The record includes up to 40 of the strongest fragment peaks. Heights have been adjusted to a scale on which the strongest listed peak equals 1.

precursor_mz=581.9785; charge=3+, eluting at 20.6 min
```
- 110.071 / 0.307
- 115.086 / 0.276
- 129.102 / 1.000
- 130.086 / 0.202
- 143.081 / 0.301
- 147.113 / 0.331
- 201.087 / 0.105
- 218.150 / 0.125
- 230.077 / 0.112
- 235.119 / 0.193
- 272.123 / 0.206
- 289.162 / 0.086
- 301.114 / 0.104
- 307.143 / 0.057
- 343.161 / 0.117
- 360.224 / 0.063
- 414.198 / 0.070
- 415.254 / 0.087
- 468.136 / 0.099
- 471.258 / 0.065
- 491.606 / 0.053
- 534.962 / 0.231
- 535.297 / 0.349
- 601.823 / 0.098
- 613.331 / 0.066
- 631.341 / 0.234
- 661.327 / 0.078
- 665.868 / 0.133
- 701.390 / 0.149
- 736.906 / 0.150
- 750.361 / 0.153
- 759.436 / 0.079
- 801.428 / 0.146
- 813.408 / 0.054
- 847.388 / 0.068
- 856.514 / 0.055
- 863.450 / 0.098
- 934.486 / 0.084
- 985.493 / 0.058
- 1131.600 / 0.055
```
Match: AAEAAKAAEATKAAEAAAK [99%]
PTMs: none; Theoretical neutral mass: 1742.9163 Da; Error: -1.5 ppm; Matched intensity: 66%; Backbone bonds with an ion: 12 of 18; Taxon: Homo sapiens; Order taken from the database: A8-E9, A10-T11, A13-E15
Fragment ions:
```
- 110.071 / 0.307 (?)
- 115.086 / 0.276 (a2)
- 129.102 / 1.000 (y1-H2O)
- 130.086 / 0.202 (y1-NH3)
- 143.081 / 0.301 (b2)
- 147.113 / 0.331 (y1)
- 201.087 / 0.105 (int(AE))
- 218.150 / 0.125 (y2)
- 230.077 / 0.112 (?)
- 235.119 / 0.193 (?)
- 272.123 / 0.206 (b3)
- 289.162 / 0.086 (?)
- 301.114 / 0.104 (?)
- 307.143 / 0.057 (?)
- 343.161 / 0.117 (b4)
- 360.224 / 0.063 (y4)
- 414.198 / 0.070 (b5)
- 415.254 / 0.087 (?)
- 468.136 / 0.099 (?)
- 471.258 / 0.065 (y5-H2O)
- 491.606 / 0.053 (y16+++)
- 534.962 / 0.231 (?)
- 535.297 / 0.349 (?)
- 601.823 / 0.098 (y13++)
- 613.331 / 0.066 (b7)
- 631.341 / 0.234 (y7)
- 661.327 / 0.078 (?)
- 665.868 / 0.133 (y14++)
- 701.390 / 0.149 (y15++)
- 736.906 / 0.150 (y16++)
- 750.361 / 0.153 (?)
- 759.436 / 0.079 (y8)
- 801.428 / 0.146 (y17++)
- 813.408 / 0.054 (b9)
- 847.388 / 0.068 (?)
- 856.514 / 0.055 (?)
- 863.450 / 0.098 (?)
- 934.486 / 0.084 (?)
- 985.493 / 0.058 (b11)
- 1131.600 / 0.055 (y12)
```

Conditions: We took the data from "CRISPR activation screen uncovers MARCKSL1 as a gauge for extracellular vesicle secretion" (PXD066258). Organism of origin: Homo sapiens. Proteins were cut into peptides with trypsin. Fragmentation was carried out by HCD.